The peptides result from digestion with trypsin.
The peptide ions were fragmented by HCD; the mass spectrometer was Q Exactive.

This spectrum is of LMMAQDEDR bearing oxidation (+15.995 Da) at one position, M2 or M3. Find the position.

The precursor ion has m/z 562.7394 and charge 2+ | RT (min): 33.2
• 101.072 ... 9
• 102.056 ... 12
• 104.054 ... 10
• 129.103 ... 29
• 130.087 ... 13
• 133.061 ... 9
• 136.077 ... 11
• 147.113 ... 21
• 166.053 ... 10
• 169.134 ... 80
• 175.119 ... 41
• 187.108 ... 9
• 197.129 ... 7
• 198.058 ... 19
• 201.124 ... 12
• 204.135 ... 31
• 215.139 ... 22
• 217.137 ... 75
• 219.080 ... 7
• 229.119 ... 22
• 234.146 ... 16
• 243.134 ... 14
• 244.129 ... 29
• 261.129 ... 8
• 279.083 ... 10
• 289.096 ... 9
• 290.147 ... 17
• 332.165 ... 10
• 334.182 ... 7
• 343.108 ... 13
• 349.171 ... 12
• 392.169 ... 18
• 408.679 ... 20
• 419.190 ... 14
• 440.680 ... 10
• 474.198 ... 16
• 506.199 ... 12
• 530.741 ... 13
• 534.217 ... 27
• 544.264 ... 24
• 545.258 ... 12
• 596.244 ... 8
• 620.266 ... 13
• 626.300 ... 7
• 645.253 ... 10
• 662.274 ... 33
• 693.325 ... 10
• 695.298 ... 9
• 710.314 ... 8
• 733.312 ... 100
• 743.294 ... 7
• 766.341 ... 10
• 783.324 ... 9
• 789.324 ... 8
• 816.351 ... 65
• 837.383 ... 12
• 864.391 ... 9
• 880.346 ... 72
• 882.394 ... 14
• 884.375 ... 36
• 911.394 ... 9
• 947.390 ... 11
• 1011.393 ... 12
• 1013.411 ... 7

Evidence: y7²⁺ at 440.680 and y7 at 880.346. Fits M3. Does not fit M2. Position of the modification: M3. Written out: LMM[Oxidation]AQDEDR.

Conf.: 0.99
Assigned peaks:
imm Q 101.07
imm E 102.06
imm M 104.05
y1 175.12
a2 217.14
y2 290.15
b3 392.17
y7-CH4SO²⁺ 408.68
y3 419.19
y7²⁺ 440.68
y8-CH4SO²⁺ 474.20
y8²⁺ 506.20
parent-CH4SO²⁺ 530.74
y4 534.22
y5-NH3 645.25
y5 662.27
y6 733.31
y7-CH4SO 816.35
y7 880.35
y8-CH4SO 947.39
y8 1011.39